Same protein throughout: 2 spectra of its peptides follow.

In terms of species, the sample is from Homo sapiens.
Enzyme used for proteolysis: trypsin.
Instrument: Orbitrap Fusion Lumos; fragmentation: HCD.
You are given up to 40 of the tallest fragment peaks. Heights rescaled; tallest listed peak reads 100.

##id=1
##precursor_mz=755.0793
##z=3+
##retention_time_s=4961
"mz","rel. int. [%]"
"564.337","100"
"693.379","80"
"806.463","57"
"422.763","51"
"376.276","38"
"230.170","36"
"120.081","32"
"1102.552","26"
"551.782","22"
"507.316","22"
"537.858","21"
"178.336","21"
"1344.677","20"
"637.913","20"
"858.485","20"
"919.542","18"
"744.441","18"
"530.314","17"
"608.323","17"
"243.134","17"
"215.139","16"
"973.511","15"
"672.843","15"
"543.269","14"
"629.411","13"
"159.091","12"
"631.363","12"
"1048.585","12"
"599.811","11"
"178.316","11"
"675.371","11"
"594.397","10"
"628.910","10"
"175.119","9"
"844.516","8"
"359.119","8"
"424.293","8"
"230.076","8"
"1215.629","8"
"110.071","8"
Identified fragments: 376.276 (y1); 507.316 (y2); 564.337 (y3); 693.379 (y4); 806.463 (y5); 919.542 (y6); 1048.585 (y7); 530.314 (b3); 631.363 (b4); 744.441 (b5); 858.485 (b6); 973.511 (b7); 1102.552 (b8); 551.782 (b8++); 1215.629 (b9); 608.323 (b9++); 1344.677 (b10); 672.843 (b10++); 675.371 (y4-H2O); 543.269 (b8-NH3++); 599.811 (b9-NH3++); 215.139 (internal TL); 230.076 (internal ND); 243.134 (internal EL); 359.119 (internal NDE); 230.170 (intact tag)
Match: DGK[TMT6plex]TLNDELEIIEGMK[TMT6plex]
Reliability: 0.99

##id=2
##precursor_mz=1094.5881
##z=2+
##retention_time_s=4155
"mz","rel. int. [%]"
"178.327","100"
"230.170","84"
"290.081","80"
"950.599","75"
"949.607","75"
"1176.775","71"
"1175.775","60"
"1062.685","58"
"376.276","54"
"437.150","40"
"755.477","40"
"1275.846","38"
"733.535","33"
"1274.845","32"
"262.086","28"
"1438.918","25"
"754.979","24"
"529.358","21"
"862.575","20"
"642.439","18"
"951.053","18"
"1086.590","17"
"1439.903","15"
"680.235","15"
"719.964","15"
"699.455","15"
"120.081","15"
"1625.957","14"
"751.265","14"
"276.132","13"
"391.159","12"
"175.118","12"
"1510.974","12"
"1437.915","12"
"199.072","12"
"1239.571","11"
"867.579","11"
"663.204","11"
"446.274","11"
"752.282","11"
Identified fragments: 376.276 (y1); 733.535 (y2); 862.575 (y3); 949.607 (y4); 1062.685 (y5); 1175.775 (y6); 1274.845 (y7); 1437.915 (y8); 754.979 (y9++); 290.081 (b2); 437.150 (b3); 680.235 (b5); 751.265 (b6); 1239.571 (b10); 663.204 (b5-NH3); 262.086 (a2); 276.132 (internal FQ); 391.159 (internal FQD); 120.081 (F immonium); 230.170 (intact tag); 755.477 (y9++ iso1); 1176.775 (y6 iso1); 1275.846 (y7 iso1)
Match: C[Carbamidomethyl]EFQDAYVLLSEK[TMT6plex]K[TMT6plex]
Reliability: 0.99

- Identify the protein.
  60 kDa heat shock protein, mitochondrial (HSPD1, P10809).

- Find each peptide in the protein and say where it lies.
  DGKTLNDELEIIEGMK (203-218), CEFQDAYVLLSEKK (237-250).

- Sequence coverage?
  In residues: 30 of 573, or 5%.